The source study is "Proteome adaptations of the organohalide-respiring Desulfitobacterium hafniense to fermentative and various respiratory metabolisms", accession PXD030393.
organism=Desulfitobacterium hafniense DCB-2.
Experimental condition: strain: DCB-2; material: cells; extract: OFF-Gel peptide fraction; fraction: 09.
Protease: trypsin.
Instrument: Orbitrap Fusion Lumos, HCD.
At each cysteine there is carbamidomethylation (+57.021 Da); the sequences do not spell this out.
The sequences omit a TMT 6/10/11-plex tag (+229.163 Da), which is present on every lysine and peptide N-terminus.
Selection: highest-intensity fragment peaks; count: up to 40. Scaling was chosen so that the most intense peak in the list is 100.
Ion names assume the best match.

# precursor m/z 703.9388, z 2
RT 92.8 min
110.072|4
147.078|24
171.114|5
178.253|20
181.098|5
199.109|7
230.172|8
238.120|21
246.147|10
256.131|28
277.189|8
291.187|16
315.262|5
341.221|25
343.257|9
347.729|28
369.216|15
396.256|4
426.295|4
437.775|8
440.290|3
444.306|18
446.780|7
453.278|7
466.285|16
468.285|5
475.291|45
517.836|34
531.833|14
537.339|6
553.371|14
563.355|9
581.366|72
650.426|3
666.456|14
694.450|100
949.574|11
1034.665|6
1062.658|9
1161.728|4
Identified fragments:
147.08: y1 +Q
246.15: y2 +V
343.26: b1 +I
444.31: b2 +T
581.37: b3 +H
694.45: b4 +L
396.26: b5^2 +P
446.78: b6^2 +T
949.57: b7 +G
475.29: b7^2
1062.66: b8 +I
531.83: b8^2
1161.73: b9 +V
440.29: y4-H2O
426.30: b2-H2O
563.36: b3-H2O
437.78: b6-H2O^2
466.29: b7-H2O^2
315.26: a1
553.37: a3
666.46: a4
1034.67: a8
171.11: internal GI
181.10: internal PT-H2O
199.11: internal PT
238.12: internal PTG-H2O
256.13: internal PTG
369.22: internal LPTG
468.29: internal PTGIV
110.07: imm H
230.17: cleaved tag
Best hit: ITHLPTGIVVQ [99%]
Modified residues: only the fixed ones
Calculated mass: 1405.8496 Da
Backbone bonds with an ion: 10 of 10
Source protein: Peptide chain release factor 2 (prfB, B8FYY9)
Position in protein: 262-272
Organism: Desulfitobacterium hafniense
Specificity: one end was not made by the enzyme
Residues the ladder does not order: none